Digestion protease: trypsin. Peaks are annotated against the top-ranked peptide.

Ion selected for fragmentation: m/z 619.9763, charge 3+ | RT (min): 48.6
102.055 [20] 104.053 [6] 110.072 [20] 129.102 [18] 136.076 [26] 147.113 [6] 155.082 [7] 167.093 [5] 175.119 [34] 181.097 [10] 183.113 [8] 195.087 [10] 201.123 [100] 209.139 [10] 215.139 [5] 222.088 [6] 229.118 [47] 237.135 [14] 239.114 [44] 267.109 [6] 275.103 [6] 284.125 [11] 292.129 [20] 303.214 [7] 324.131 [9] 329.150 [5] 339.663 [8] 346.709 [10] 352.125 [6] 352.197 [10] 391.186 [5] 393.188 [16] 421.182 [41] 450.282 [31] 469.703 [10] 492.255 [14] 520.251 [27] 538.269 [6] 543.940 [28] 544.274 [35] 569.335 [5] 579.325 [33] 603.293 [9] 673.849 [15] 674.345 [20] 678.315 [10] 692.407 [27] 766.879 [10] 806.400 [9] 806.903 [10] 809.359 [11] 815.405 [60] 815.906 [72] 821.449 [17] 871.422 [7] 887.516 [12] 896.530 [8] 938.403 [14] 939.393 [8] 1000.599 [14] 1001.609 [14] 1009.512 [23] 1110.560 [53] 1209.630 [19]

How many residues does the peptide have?
16 amino acid residues.

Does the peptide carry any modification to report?
No reportable modification.

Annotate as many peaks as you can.
immonium E (102.055), immonium M (104.053), immonium H (110.072), int. PG (155.082), y1 (175.119), a2 (201.123), int. HV-CO (209.139), b2 (229.118), int. HV (237.135), int. EH-CO (239.114), int. EH (267.109), int. EPG (284.125), y2 (303.214), int. GEH (324.131), y5 2+ (346.709), int. PGEH (421.182), y3 (450.282), int. PGEHV (520.251), y14 3+ (543.940), y14 3+ isotope (544.274), y4 (579.325), y11 2+ (673.849), y11 2+ isotope (674.345), y5 (692.407), y13 2+ (766.879), y14-H2O 2+ (806.400), y14-H2O 2+ isotope (806.903), y14 2+ (815.405), y14 2+ isotope (815.906), y6 (821.449), y15-NH3 2+ (871.422), y8 (1009.512), y9 (1110.560), y10 (1209.630)

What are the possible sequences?
VEPGEHVTGMELEFKR
Conf.: 99%